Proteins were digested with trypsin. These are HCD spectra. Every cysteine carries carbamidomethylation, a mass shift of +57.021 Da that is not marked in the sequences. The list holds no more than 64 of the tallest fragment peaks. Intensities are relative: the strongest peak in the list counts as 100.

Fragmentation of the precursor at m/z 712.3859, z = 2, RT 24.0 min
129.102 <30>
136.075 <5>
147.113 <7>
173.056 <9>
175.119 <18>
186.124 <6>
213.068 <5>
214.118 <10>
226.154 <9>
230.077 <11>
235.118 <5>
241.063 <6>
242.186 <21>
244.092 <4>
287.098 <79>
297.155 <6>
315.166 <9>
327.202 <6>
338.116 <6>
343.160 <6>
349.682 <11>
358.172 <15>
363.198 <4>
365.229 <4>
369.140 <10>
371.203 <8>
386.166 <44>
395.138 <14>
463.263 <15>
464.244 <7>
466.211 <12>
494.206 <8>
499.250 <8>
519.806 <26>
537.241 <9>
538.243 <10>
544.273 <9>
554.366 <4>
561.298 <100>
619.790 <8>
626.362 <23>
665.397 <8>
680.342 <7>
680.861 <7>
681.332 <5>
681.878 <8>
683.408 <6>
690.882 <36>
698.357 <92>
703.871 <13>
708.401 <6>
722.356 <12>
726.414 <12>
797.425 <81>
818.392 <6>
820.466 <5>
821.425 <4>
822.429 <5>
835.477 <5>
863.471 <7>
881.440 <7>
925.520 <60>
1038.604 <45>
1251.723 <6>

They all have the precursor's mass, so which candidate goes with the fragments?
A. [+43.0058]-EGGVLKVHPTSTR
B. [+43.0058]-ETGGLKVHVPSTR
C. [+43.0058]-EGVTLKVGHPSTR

Result: A, [+43.0058]-EGGVLKVHPTSTR. In terms of matched b and y ions, the counts are 20 for A, 6 for B and 6 for C.

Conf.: confident
Fragment annotation: 175.119 y1, 363.198 y3, 464.244 y4, 561.298 y5, 698.357 y6, 349.682 y6^2+, 797.425 y7, 925.520 y8, 463.263 y8^2+, 1038.604 y9, 519.806 y9^2+, 1251.723 y12, 626.362 y12^2+, 173.056 b1, 230.077 b2, 287.098 b3, 386.166 b4, 499.250 b5, 726.414 b7, 863.471 b8, 544.273 y5-NH3, 680.342 y6-H2O, 681.332 y6-NH3, 708.401 b7-H2O, 358.172 a4, 835.477 a8, 703.871 precursor-NH3^2+, 214.118 int GGV, 235.118 int HP, 242.186 int LK, 327.202 int GGVL, 365.229 int KVH